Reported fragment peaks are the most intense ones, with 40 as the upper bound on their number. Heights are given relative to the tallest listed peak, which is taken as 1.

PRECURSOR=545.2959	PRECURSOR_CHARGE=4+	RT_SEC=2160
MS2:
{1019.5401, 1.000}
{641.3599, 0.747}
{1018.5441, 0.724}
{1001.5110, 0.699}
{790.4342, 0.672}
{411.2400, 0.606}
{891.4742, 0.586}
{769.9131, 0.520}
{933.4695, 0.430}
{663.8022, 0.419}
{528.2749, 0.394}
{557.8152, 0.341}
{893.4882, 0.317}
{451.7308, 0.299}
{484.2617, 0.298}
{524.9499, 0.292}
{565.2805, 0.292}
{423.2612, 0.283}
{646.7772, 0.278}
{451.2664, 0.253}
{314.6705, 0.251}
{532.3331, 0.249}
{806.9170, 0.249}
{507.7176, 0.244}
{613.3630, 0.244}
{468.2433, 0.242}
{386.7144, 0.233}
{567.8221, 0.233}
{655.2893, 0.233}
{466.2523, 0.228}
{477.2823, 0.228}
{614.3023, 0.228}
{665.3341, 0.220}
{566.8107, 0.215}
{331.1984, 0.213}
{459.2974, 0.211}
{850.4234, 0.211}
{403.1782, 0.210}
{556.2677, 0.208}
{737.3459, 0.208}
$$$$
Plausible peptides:
1) [Carbamidomethyl]-KQDVIYELIQTELHHVR, 0.40
2) K[Carbamidomethyl]QDVIYELIQTELHHVR, 0.25
3) KQD[Carbamidomethyl]VIYELIQTELHHVR, 0.05
4) other, 0.30
The peaks do not settle the modification site.
Observed mass: 2177.154 Da
Fragment ions, taking the likeliest candidate: 411.24 y3 | 331.20 y5^2+ | 790.43 y6 | 891.47 y7 | 1019.54 y8 | 566.81 y9^2+ | 528.27 b4 | 641.36 b5 | 933.47 b7 | 386.71 y6-18^2+ | 1001.51 y8-18 | 557.82 y9-18^2+ | 806.92 b13-18^2+ | 613.36 a5

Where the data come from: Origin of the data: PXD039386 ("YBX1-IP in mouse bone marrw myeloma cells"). Material from Mus musculus was analysed. Enzymatic digestion was performed using trypsin. Data were collected with CID fragmentation on Q Exactive HF.